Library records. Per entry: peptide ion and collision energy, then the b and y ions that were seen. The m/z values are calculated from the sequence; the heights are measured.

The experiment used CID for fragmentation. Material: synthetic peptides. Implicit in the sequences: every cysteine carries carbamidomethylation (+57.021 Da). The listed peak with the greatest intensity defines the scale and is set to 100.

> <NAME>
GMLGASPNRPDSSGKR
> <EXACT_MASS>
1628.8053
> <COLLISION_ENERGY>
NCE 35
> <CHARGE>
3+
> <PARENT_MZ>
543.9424
175.119|2 "y1"
189.069|8 "b2"
224.137|1 "y4++"
267.653|3 "y5++"
302.153|6 "b3"
303.214|1 "y2"
325.167|1 "y6++"
359.175|5 "b4"
360.235|1 "y3"
373.693|1 "y7++"
430.212|11 "b5"
442.724|4 "b9++"
447.267|1 "y4"
451.744|3 "y8++"
491.250|3 "b10++"
508.765|9 "y9++"
517.244|14 "b6"
548.764|1 "b11++"
557.292|34 "y10++"
592.280|2 "b12++"
600.808|72 "y11++"
635.796|2 "b13++"
636.326|33 "y12++"
649.326|1 "y6"
664.837|100 "y13++"
721.379|91 "y14++"
728.340|2 "b8"
728.354|2 "b15++"
746.379|3 "y7"
884.441|1 "b9"
902.480|1 "y8"
981.493|1 "b10"
1016.523|1 "y9"
1096.520|1 "b11"
1327.606|1 "b14"
1328.667|1 "y13"

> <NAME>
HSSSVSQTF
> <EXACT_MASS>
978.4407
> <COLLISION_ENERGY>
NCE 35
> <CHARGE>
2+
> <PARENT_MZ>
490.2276
166.086|42 "y1"
200.085|1 "b4++"
225.098|4 "b2"
267.134|35 "y2"
293.135|1 "b6++"
312.130|3 "b3"
357.164|3 "b7++"
395.193|5 "y3"
399.162|17 "b4"
407.688|100 "b8++"
498.231|18 "b5"
581.293|4 "y5"
585.263|5 "b6"
668.325|2 "y6"
713.321|41 "b7"
814.369|51 "b8"

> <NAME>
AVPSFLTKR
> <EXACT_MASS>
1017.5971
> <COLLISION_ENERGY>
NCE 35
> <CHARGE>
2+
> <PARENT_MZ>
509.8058
171.113|1 "b2"
175.119|1 "y1"
259.176|1 "y4++"
268.166|1 "b3"
303.214|1 "y2"
332.711|1 "y5++"
355.198|1 "b4"
376.227|1 "y6++"
404.262|1 "y3"
424.753|100 "y7++"
474.287|1 "y8++"
502.266|1 "b5"
517.346|1 "y4"
615.350|1 "b6"
664.414|1 "y5"
716.398|1 "b7"
751.446|1 "y6"
844.493|1 "b8"
848.499|8 "y7"

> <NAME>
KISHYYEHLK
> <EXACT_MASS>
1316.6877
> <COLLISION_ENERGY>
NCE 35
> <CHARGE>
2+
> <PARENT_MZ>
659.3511
242.186|5 "b2"
260.197|12 "y2"
315.174|1 "b5++"
329.218|4 "b3"
345.184|1 "y5++"
397.256|17 "y3"
466.277|22 "b4"
495.246|22 "y7++"
526.298|9 "y4"
529.756|42 "b8++"
538.762|63 "y8++"
586.298|100 "b9++"
595.304|83 "y9++"
629.341|28 "b5"
689.362|31 "y5"
792.404|8 "b6"
852.425|47 "y6"
921.446|28 "b7"
989.484|24 "y7"
1058.505|30 "b8"
1076.516|63 "y8"
1171.589|22 "b9"
1189.600|18 "y9"

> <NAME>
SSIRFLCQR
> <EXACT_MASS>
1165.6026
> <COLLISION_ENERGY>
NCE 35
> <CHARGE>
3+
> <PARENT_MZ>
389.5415
175.071|19 "b2"
175.119|19 "y1"
222.632|1 "b4++"
232.108|2 "y3++"
288.155|2 "b3"
288.650|2 "y4++"
296.166|1 "b5++"
303.178|4 "y2"
352.708|8 "b6++"
362.184|2 "y5++"
432.723|2 "b7++"
440.235|28 "y6++"
444.257|1 "b4"
463.208|19 "y3"
496.753|100 "b8++"
496.777|100 "y7++"
576.292|1 "y4"
591.325|2 "b5"
704.409|1 "b6"
723.361|1 "y5"
864.440|1 "b7"

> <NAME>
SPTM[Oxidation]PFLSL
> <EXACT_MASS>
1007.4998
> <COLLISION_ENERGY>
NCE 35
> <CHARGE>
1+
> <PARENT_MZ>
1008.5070
332.218|2 "y3"
433.175|25 "b4"
479.286|2 "y4"
530.228|2 "b5"
576.339|100 "y5"
677.296|23 "b6"
723.375|14 "y6"
790.380|87 "b7"
824.422|9 "y7"
877.412|54 "b8"
921.475|4 "y8"

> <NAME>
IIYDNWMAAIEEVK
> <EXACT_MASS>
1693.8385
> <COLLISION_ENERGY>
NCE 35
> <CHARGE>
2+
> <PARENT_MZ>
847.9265
246.181|2 "y2"
375.224|10 "y3"
380.216|3 "y7++"
390.239|3 "b3"
504.266|65 "y4"
505.266|16 "b4"
617.350|44 "y5"
619.309|8 "b5"
653.311|2 "y11++"
688.388|63 "y6"
734.842|100 "y12++"
759.425|73 "y7"
791.385|10 "y13++"
805.388|33 "b6"
890.465|99 "y8"
936.428|23 "b7"
1007.466|16 "b8"
1076.544|45 "y9"
1078.503|21 "b9"
1190.587|33 "y10"
1191.587|48 "b10"
1305.614|40 "y11"
1320.629|20 "b11"
1449.672|8 "b12"
1468.678|72 "y12"
1548.740|32 "b13"
1581.762|1 "y13"

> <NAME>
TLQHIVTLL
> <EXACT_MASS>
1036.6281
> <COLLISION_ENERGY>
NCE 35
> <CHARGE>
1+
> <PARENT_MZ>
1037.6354
343.198|1 "b3"
346.234|1 "y3"
445.302|1 "y4"
480.257|6 "b4"
558.386|1 "y5"
593.341|29 "b5"
692.409|39 "b6"
695.445|4 "y6"
793.457|22 "b7"
823.504|1 "y7"
906.541|100 "b8"

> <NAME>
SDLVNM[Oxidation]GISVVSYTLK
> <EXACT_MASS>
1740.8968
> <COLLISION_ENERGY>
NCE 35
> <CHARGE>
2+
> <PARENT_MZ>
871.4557
260.197|1 "y2"
316.150|8 "b3"
361.245|9 "y3"
415.219|8 "b4"
505.300|1 "y9++"
524.308|10 "y4"
529.262|3 "b5"
607.328|1 "y11++"
611.340|54 "y5"
664.350|17 "y12++"
676.297|11 "b6"
710.408|41 "y6"
713.884|18 "y13++"
733.319|3 "b7"
770.426|25 "y14++"
809.477|16 "y7"
827.940|2 "y15++"
846.403|24 "b8"
896.509|100 "y8"
933.435|5 "b9"
1009.593|12 "y9"
1032.503|10 "b10"
1066.614|55 "y10"
1131.571|20 "b11"
1213.650|20 "y11"
1218.604|4 "b12"
1327.693|60 "y12"
1381.667|4 "b13"
1426.761|4 "y13"
1482.714|2 "b14"
1539.845|1 "y14"
1595.799|3 "b15"

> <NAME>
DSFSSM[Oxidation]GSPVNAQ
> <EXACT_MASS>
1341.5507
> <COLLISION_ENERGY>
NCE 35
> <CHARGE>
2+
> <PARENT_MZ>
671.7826
203.066|1 "b2"
218.114|4 "y2"
332.156|29 "y3"
350.135|4 "b3"
431.225|2 "y4"
437.167|9 "b4"
524.199|5 "b5"
528.278|100 "y5"
615.310|17 "y6"
671.234|1 "b6"
672.331|1 "y7"
728.256|7 "b7"
815.288|66 "b8"
819.367|14 "y8"
906.399|13 "y9"
912.340|2 "b9"
993.431|22 "y10"
1011.409|56 "b10"
1125.452|13 "b11"
1140.499|1 "y11"
1196.489|23 "b12"
1227.531|1 "y12"

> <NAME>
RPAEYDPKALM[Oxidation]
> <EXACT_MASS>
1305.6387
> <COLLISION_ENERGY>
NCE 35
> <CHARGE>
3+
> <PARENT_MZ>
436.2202
163.103|1 "b3++"
166.053|12 "y1"
227.624|2 "b4++"
254.161|17 "b2"
279.137|31 "y2"
288.165|87 "y5++"
309.156|9 "b5++"
325.198|6 "b3"
345.678|17 "y6++"
350.174|2 "y3"
366.669|100 "b6++"
415.196|64 "b7++"
427.210|14 "y7++"
454.241|45 "b4"
478.269|3 "y4"
479.243|8 "b8++"
491.731|1 "y8++"
514.762|7 "b9++"
527.250|4 "y9++"
571.304|51 "b10++"
575.322|86 "y5"
617.304|11 "b5"
690.349|11 "y6"
732.331|28 "b6"
829.384|1 "b7"
853.412|3 "y7"
957.479|1 "b8"
982.455|1 "y8"
1028.516|1 "b9"

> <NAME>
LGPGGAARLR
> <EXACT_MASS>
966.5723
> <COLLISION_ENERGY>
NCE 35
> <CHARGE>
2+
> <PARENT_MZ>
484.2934
171.113|2 "b2"
175.119|17 "y1"
268.166|2 "b3"
288.203|7 "y2"
293.693|3 "y5++"
322.204|5 "y6++"
325.187|2 "b4"
350.714|3 "y7++"
382.208|11 "b5"
397.238|4 "b9++"
399.241|100 "y8++"
427.751|81 "y9++"
444.304|5 "y3"
453.246|22 "b6"
515.341|5 "y4"
524.283|2 "b7"
586.378|4 "y5"
643.400|7 "y6"
680.384|9 "b8"
700.421|6 "y7"
793.468|21 "b9"
797.474|3 "y8"
854.495|3 "y9"